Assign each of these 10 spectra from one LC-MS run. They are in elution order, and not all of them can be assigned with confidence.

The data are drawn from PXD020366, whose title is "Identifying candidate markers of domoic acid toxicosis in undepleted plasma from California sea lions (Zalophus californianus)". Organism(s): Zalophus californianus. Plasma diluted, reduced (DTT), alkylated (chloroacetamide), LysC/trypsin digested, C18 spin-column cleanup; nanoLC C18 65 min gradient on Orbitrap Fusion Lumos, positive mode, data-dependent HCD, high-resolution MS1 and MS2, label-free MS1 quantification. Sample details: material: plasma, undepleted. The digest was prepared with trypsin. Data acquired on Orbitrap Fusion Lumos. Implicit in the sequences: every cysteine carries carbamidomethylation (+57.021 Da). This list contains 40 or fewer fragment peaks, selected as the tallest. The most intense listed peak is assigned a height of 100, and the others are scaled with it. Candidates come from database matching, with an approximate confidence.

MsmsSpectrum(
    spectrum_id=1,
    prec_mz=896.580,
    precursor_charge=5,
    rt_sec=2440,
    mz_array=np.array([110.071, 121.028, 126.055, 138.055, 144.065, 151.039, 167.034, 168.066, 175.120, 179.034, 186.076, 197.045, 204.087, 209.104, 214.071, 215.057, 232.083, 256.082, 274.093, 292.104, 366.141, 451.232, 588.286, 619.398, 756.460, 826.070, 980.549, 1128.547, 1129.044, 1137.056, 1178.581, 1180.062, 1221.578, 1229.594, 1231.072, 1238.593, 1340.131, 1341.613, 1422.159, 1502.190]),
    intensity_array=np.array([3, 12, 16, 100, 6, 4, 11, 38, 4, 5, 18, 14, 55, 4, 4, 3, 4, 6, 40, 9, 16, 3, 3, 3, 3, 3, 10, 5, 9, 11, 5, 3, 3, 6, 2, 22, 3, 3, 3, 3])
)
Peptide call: HAIEHFNN(HexNAc4Hex5NeuAc2)NTDHSHLFALR isolated at M+1 (prob. 90%)
Molecular formula: C184H281N39O90
From protein: Thiol proteinase inhibitor (KNG1, A0A6J2CFX9)
Identified fragments: 110.071 (immonium H), 138.055 (oxonium HexNAc fragment), 144.065 (oxonium HexNAc fragment), 168.066 (oxonium HexNAc-2H2O), 175.120 (y1), 186.076 (oxonium HexNAc-H2O), 204.087 (oxonium HexNAc), 209.104 (b2), 274.093 (oxonium NeuAc-H2O), 292.104 (oxonium NeuAc), 366.141 (oxonium HexHexNAc), 451.232 (b4), 588.286 (b5), 619.398 (y5), 756.460 (y6), 826.070 (Y1+++), 980.549 (y8), 1137.056 (Y0++), 1238.593 (Y1++), 1340.131 (Y2++), 1502.190 (Y4++)

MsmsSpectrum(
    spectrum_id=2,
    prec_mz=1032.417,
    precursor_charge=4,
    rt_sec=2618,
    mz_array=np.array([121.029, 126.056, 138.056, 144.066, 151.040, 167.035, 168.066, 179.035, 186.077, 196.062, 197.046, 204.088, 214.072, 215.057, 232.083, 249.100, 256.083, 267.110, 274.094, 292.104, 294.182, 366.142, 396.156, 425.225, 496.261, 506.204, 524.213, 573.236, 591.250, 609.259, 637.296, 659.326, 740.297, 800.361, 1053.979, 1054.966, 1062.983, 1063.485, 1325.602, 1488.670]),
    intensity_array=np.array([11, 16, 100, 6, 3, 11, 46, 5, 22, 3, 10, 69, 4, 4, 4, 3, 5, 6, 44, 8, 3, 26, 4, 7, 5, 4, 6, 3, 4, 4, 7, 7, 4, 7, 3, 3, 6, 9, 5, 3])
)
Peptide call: not identified

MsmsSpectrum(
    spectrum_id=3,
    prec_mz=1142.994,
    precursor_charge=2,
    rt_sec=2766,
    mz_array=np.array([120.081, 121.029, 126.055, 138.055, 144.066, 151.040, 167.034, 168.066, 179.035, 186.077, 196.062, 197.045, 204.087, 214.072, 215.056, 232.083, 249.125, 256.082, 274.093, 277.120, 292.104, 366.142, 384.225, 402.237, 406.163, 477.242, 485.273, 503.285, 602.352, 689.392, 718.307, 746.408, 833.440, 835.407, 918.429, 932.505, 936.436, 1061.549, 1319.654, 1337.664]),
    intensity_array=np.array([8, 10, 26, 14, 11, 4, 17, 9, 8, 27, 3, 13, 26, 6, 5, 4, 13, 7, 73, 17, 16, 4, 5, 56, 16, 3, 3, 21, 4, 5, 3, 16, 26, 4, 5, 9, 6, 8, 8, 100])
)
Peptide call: FEEVSGSVTPGTK with O-linked sugar of composition HexNAc1Hex1NeuAc2 (+947.323 Da); the site is not settled (prob. 90%)
Identified fragments: 120.081 (immonium F), 138.055 (oxonium HexNAc fragment), 144.066 (oxonium HexNAc fragment), 168.066 (oxonium HexNAc-2H2O), 186.077 (oxonium HexNAc-H2O), 204.087 (oxonium HexNAc), 249.125 (a2), 274.093 (oxonium NeuAc-H2O), 277.120 (b2), 292.104 (oxonium NeuAc), 366.142 (oxonium HexHexNAc), 384.225 (y4-H2O), 402.237 (y4), 406.163 (b3), 485.273 (y5-H2O), 503.285 (y5), 602.352 (y6), 689.392 (y7), 718.307 (b7-H2O), 746.408 (y8), 833.440 (y9), 918.429 (b9-H2O), 932.505 (y10), 936.436 (b9), 1061.549 (y11), 1337.664 (Y0)

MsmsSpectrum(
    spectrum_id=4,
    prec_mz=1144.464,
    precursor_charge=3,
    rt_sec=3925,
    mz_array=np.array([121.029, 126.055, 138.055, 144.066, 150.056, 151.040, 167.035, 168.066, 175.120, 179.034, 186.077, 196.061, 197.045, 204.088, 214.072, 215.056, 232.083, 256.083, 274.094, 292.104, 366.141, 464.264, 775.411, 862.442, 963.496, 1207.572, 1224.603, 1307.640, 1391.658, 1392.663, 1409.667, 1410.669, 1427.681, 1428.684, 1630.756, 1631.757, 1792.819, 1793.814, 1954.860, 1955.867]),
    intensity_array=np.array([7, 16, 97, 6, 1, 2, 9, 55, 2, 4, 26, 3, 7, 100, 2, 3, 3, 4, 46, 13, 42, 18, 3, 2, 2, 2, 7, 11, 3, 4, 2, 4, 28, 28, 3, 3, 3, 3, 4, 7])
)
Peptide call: N(HexNAc4Hex5NeuAc2)FTSPVDAAFR isolated at M+2 (prob. 90%)
Molecular formula: C139H217N21O78
From protein: Hemopexin (HPX, A0A6J2C3G1)
Identified fragments: 138.055 (oxonium HexNAc fragment), 144.066 (oxonium HexNAc fragment), 168.066 (oxonium HexNAc-2H2O), 175.120 (y1), 186.077 (oxonium HexNAc-H2O), 204.088 (oxonium HexNAc), 274.094 (oxonium NeuAc-H2O), 292.104 (oxonium NeuAc), 366.141 (oxonium HexHexNAc), 464.264 (y4), 775.411 (y7), 862.442 (y8), 963.496 (y9), 1224.603 (Y0), 1427.681 (Y1), 1428.684 (Y1 isotope), 1630.756 (Y2), 1631.757 (Y2 isotope), 1792.819 (Y3), 1793.814 (Y3 isotope), 1954.860 (Y4), 1955.867 (Y4 isotope)

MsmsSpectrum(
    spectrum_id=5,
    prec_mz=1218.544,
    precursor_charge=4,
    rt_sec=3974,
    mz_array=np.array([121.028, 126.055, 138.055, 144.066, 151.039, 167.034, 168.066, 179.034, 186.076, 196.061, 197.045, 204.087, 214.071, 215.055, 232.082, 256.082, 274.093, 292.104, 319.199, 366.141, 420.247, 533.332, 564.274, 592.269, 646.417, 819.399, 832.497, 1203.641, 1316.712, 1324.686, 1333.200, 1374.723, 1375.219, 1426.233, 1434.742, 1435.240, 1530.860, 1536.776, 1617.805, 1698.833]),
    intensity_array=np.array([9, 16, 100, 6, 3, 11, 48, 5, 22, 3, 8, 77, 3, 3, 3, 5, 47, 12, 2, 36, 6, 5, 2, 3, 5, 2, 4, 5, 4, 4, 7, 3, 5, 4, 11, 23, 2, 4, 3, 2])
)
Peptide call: MVSHHN(HexNAc4Hex5NeuAc2)LTSGATLINEQWLLTTAK isolated at M+1 (prob. 90%)
Molecular formula: C201H325N39O97S
From protein: Haptoglobin (LOC113935937, A0A6J2EZV6)
Identified fragments: 138.055 (oxonium HexNAc fragment), 144.066 (oxonium HexNAc fragment), 168.066 (oxonium HexNAc-2H2O), 186.076 (oxonium HexNAc-H2O), 204.087 (oxonium HexNAc), 274.093 (oxonium NeuAc-H2O), 292.104 (oxonium NeuAc), 319.199 (y3), 366.141 (oxonium HexHexNAc), 420.247 (y4), 533.332 (y5), 564.274 (a5), 592.269 (b5), 646.417 (y6), 819.399 (b7), 832.497 (y7), 1203.641 (y10), 1333.200 (Y0++), 1434.742 (Y1++), 1435.240 (Y1++ isotope), 1530.860 (y13)

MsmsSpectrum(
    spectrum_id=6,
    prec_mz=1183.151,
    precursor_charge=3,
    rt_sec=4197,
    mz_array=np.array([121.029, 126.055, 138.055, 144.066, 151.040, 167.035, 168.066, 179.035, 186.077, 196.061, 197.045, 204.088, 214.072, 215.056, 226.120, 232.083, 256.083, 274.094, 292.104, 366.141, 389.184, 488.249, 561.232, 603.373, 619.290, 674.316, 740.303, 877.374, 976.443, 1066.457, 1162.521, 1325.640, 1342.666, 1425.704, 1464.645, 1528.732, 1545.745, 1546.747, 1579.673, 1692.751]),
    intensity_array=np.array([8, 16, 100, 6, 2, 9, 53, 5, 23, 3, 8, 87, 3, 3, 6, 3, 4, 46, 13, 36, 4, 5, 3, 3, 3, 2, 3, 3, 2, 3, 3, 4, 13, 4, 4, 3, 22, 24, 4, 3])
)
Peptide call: unknown

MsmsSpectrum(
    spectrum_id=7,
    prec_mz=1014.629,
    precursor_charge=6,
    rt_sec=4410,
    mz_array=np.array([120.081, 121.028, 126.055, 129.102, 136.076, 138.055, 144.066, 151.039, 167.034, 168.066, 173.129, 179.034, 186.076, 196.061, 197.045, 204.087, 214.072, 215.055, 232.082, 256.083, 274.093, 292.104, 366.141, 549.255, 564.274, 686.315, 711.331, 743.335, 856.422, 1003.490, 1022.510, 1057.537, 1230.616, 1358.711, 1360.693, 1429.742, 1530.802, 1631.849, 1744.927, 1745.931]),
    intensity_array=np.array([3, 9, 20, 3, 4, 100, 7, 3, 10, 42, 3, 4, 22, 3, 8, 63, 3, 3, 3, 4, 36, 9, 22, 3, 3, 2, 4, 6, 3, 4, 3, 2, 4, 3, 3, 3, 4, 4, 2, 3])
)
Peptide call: not identified

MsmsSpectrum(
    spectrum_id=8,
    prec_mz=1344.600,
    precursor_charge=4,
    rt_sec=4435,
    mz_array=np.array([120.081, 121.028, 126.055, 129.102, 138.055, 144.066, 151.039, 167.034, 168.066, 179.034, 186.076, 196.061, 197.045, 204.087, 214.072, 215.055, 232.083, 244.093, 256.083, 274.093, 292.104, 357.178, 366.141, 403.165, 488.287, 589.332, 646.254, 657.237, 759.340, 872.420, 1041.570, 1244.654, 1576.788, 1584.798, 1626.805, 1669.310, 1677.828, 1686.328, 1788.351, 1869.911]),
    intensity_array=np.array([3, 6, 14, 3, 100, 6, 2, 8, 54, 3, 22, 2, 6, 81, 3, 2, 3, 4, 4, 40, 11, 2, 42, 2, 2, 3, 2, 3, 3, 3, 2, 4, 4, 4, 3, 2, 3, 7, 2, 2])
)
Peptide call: DQLCELLVANNHFAHFFAPQN(HexNAc4Hex5NeuAc2)LTNLNK isolated at M+2 (prob. 90%)
Molecular formula: C226H350N46O102S
From protein: Inter-alpha-trypsin inhibitor heavy chain H1 (ITIH1, A0A6J2CEM9)
Identified fragments: 120.081 (immonium F), 129.102 (y1-H2O), 138.055 (oxonium HexNAc fragment), 144.066 (oxonium HexNAc fragment), 168.066 (oxonium HexNAc-2H2O), 186.076 (oxonium HexNAc-H2O), 204.087 (oxonium HexNAc), 244.093 (b2), 274.093 (oxonium NeuAc-H2O), 292.104 (oxonium NeuAc), 357.178 (b3), 366.141 (oxonium HexHexNAc), 403.165 (int LCE), 488.287 (y4), 589.332 (y5), 646.254 (b5), 657.237 (oxonium HexHexNAcNeuAc), 759.340 (b6), 872.420 (b7), 1041.570 (y9), 1584.798 (Y0++), 1686.328 (Y1++)

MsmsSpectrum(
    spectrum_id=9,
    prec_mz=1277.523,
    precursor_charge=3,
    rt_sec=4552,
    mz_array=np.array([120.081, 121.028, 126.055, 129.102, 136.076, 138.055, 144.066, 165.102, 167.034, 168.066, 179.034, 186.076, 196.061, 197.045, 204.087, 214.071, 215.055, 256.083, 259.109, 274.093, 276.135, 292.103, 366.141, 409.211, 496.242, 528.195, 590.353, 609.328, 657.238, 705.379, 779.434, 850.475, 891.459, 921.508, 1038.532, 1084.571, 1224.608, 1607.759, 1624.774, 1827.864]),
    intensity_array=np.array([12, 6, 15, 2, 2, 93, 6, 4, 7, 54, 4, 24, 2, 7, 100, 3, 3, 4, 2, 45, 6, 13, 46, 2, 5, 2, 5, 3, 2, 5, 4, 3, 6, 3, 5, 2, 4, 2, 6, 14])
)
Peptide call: GN(HexNAc4Hex5NeuAc2)QTWFWDLATGTK isolated at M+1 (prob. 90%)
Molecular formula: C159H241N25O83
From protein: Hemopexin (HPX, A0A6J2C3G1)
Identified fragments: 120.081 (immonium F), 129.102 (y1-H2O), 138.055 (oxonium HexNAc fragment), 144.066 (oxonium HexNAc fragment), 168.066 (oxonium HexNAc-2H2O), 186.076 (oxonium HexNAc-H2O), 204.087 (oxonium HexNAc), 274.093 (oxonium NeuAc-H2O), 292.103 (oxonium NeuAc), 366.141 (oxonium HexHexNAc), 528.195 (oxonium Hex2HexNAc), 590.353 (y6), 657.238 (oxonium HexHexNAcNeuAc), 705.379 (y7), 891.459 (y8), 1038.532 (y9), 1224.608 (y10), 1624.774 (Y0), 1827.864 (Y1)

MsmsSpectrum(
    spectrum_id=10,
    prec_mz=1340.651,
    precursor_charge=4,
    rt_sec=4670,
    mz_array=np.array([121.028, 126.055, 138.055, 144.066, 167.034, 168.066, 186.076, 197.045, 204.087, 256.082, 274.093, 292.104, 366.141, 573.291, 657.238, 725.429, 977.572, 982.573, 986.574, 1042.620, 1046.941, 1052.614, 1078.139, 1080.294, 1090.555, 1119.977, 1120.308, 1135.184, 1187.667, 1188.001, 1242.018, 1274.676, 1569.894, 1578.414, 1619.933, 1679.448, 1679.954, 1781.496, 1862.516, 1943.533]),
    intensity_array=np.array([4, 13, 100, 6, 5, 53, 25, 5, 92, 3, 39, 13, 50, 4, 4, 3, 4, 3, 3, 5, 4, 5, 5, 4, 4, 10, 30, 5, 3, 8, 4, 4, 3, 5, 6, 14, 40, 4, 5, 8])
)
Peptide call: no confident match